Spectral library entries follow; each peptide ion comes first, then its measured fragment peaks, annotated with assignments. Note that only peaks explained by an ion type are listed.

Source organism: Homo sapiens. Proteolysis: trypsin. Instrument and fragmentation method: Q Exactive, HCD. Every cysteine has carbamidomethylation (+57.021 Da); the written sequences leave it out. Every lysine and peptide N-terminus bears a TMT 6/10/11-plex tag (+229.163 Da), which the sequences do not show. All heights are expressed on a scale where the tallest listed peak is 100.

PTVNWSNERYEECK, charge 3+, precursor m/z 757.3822
133.043[3] [imm(C(cam))]
136.076[5] [imm(Y)]
159.091[11] [imm(W)]
230.170[100] [tag ion]
376.275[26] [y1]
400.275[5] [a2]
428.269[17] [b2]
499.344[3] [a3]
527.338[10] [b3]
536.307[16] [y2]
557.281[11] [y6++]
641.380[26] [b4]
657.341[5] [b9++]
665.347[14] [y3]
722.344[8] [y9++]
751.706[4] [p-NH3+++]
776.374[3] [y4-H2O]
794.388[14] [y4]
799.469[5] [a5]
803.397[4] [b11++]
815.378[4] [y10++]
827.460[4] [b5]
867.917[3] [b12++]
872.398[11] [y11++]
896.472[3] [b6-H2O]
914.501[5] [b6]
921.933[4] [y12++]
957.456[20] [y5]
1028.538[4] [b7]
1443.677[3] [y9]
Match probability: 0.99

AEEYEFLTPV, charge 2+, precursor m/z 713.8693
120.081[28] [imm(F)]
136.076[8] [imm(Y)]
171.113[1] [int(TP-CO)]
199.108[3] [int(TP)]
215.139[100] [y2]
230.170[23] [tag ion]
273.212[3] [a1]
301.207[7] [b1]
316.187[3] [y3]
362.206[3] [int(FLT)]
402.255[2] [a2]
430.249[13] [b2]
531.298[9] [a3]
559.293[30] [b3]
694.361[3] [a4]
722.357[32] [b4]
823.400[13] [a5]
851.398[98] [b5]
970.473[14] [a6]
998.466[40] [b6]
1111.552[8] [b7]
Match probability: 0.99

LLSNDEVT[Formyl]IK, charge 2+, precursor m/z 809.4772
230.078[1] [int(ND)]
230.170[100] [tag ion]
315.260[21] [a1]
343.254[41] [b1]
376.276[41] [y1]
428.343[5] [a2]
430.191[1] [int(LSND)]
446.152[1] [int(SNDE)]
456.339[22] [b2]
489.360[9] [y2]
515.376[2] [a3]
543.371[9] [b3]
600.392[14] [y3-H2O]
618.404[6] [y3]
657.414[7] [b4]
717.470[8] [y4]
772.442[26] [b5]
800.965[7] [p-NH3++]
828.501[3] [y5-H2O]
846.513[15] [y5]
873.491[4] [a6]
901.483[18] [b6]
961.546[3] [y6]
972.555[3] [a7]
1000.554[10] [b7]
1075.580[3] [y7]
1129.595[8] [b8]
1162.613[10] [y8]
1242.668[1] [b9]
1275.704[8] [y9]
Match probability: 0.90